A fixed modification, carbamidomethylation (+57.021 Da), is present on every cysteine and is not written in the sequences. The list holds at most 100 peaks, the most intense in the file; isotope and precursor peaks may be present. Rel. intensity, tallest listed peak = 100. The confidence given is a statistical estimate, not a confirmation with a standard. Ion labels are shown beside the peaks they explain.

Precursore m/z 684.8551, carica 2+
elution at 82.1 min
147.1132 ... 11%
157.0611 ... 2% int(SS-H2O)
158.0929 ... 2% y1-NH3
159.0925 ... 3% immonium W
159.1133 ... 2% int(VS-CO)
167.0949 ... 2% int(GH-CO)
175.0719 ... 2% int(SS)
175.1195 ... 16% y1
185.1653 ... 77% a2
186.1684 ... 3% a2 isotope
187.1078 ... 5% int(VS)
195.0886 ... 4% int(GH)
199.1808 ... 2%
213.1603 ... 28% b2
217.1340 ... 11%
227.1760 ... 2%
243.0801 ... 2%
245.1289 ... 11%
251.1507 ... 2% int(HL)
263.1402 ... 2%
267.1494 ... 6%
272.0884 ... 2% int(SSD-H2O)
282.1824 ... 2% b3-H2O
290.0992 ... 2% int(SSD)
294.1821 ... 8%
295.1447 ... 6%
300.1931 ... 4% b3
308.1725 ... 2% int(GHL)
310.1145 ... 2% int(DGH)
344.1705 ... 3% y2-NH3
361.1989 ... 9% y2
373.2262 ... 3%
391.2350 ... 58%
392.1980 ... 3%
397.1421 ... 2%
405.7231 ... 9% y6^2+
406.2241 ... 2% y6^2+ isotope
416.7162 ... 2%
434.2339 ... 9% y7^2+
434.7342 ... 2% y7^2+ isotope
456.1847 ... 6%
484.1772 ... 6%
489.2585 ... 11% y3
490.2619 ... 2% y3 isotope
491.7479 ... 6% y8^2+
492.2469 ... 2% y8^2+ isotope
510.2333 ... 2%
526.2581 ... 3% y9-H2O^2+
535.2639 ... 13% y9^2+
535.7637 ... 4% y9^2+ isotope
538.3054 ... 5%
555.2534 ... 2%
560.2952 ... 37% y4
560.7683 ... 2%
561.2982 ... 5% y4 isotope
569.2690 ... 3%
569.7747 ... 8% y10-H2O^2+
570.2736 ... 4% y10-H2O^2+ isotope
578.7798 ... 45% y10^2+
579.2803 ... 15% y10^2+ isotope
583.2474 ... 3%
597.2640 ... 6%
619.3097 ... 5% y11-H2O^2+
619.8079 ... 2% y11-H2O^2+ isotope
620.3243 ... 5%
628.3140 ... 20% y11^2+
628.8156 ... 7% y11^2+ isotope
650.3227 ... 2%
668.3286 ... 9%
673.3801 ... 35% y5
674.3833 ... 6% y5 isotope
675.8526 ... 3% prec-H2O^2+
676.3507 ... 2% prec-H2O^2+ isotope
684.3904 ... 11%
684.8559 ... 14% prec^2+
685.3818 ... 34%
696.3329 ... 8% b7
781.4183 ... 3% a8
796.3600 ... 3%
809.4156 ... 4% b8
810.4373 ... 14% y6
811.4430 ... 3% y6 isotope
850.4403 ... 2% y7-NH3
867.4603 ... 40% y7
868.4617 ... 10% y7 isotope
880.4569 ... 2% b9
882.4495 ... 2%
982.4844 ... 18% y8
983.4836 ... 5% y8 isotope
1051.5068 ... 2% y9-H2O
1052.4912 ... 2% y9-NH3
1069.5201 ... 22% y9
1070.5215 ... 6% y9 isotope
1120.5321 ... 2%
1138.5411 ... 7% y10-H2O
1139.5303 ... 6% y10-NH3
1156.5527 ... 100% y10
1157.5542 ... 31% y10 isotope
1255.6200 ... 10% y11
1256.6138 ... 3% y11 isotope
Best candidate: IVSSDGHLAQWR - firm
Modifications: none; Calculated monoisotopic mass: 1367.6946 Da; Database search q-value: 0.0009; Precursor neutral mass: 1367.696 Da; Order taken from the database: none

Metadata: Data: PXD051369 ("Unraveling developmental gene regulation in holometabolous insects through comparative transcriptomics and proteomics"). This one is from Bombyx mori. Recorded for this sample: material: whole animal; time: pupa, day 3 post-pupation; stage: pupa. For digestion, trypsin was used. Data were collected with HCD fragmentation on Orbitrap Exploris 480.